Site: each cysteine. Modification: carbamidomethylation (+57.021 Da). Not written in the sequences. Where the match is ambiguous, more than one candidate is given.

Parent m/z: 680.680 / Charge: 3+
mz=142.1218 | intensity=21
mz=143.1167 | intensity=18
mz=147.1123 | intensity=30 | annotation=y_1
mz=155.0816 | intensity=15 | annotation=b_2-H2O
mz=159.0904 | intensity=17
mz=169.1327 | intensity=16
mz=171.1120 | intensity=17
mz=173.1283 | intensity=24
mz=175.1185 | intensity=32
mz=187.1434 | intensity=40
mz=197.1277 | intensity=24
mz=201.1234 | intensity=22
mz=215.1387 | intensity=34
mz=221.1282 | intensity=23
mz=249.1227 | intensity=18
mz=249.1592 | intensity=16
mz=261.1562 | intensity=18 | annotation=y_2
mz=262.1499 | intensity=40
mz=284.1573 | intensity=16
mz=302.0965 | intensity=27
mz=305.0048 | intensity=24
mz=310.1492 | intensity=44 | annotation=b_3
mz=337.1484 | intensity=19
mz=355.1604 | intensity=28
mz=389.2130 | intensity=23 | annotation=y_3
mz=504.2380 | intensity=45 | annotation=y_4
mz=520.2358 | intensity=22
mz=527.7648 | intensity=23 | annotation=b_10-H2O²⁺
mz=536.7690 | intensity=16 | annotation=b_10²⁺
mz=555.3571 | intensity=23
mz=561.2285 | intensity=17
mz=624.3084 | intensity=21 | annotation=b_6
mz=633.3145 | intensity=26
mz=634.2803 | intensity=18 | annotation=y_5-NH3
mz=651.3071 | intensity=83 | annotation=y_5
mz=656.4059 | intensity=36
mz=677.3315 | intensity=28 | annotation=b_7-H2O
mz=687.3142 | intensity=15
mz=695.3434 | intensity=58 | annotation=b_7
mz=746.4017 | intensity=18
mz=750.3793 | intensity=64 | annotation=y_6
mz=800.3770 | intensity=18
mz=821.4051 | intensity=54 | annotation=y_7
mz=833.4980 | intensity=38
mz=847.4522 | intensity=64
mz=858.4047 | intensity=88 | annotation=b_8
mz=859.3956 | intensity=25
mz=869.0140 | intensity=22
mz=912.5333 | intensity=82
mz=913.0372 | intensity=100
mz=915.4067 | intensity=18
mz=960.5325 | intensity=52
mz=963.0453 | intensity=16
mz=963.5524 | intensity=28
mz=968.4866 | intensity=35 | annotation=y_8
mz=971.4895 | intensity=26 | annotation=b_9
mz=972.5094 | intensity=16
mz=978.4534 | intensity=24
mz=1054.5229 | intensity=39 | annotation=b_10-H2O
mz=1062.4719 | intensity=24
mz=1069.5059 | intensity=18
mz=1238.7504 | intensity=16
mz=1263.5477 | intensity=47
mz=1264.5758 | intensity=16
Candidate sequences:
* TAHINSAYLTFAVFDQNK (prob. 99%)
Modifications: none
Backbone bonds with an ion: 13 of 17
Order not shown by the fragments: T1-H3, I4-S6

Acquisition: Digest: trypsin. The peptide ions were fragmented by HCD; the mass spectrometer was Q Exactive HF-X.